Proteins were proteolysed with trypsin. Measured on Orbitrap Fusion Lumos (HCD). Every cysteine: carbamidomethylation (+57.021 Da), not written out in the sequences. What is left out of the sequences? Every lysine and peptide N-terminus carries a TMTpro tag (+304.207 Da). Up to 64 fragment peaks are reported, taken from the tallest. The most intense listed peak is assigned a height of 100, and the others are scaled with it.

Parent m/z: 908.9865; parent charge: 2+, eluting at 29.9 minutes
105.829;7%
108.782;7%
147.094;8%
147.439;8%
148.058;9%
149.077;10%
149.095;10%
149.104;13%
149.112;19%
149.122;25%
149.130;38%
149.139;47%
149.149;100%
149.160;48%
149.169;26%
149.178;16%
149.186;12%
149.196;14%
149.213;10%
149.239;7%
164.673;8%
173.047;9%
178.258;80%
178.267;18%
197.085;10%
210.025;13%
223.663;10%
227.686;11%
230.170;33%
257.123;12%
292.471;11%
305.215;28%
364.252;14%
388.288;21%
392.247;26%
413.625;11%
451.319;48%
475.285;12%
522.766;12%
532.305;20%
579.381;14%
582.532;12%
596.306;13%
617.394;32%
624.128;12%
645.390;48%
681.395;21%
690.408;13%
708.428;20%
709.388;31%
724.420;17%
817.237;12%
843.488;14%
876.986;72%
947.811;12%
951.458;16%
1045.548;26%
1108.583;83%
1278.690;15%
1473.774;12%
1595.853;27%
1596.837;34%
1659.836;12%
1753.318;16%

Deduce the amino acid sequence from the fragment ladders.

Precursor at m/z 908.9865 and 2+, hence neutral mass 1815.958 Da.

Take water plus a proton (19.018) as the start and read the y series from the C-terminus:
y1 451.319: +432.301 = K(+304.21)
y2 579.381: +128.062 = Q
y3 708.428: +129.047 = E
y? 1108.583: +400.155 = residues not identified by this step
y? 1278.690: +170.107 = a gap that fits A + V, or G + L/I (order open)
From the final y ion to the whole peptide (MH+): 538.28 = a gap that fits M(+15.99) + S, after taking off the terminal +304.21 (order open)

b ladder, read from the N-terminal end, beginning with a proton (1.007):
b1 392.247: +391.240 = S with the terminal +304.21
b3 596.306: +204.059 = a gap that fits G + M(+15.99) (order open)
b4 709.388: +113.082 = L/I

From b 392.247, y 1278.690 and the neutral mass: 147.04 = M(+15.99)
From b 596.306, y 1278.690 and the neutral mass: 57.02 = G

So far the sequence reads SM(ox)GL<400.155>EQK, with masses in place of the unread parts. L stands for leucine or isoleucine, which have the same mass.

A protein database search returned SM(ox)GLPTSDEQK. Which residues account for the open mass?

The gap of 400.155 is PTSD, calculated 400.159.
Whole peptide: calculated 1815.953 Da, measured 1815.958.

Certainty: almost certain
Ions assigned: 1108.583: y7 | 876.986: precursor-64^2 | 451.319: y1 | 645.390: b4-64 | 709.388: b4 | 305.215: tag ion | 1045.548: b8-64 | 392.247: b1 | 681.395: a4 | 532.305: b3-64 | 708.428: y3 | 1278.690: y9 | 843.488: b6-64 | 579.381: y2 | 364.252: a1 | 596.306: b3 | 690.408: y3-18 | 475.285: b2-64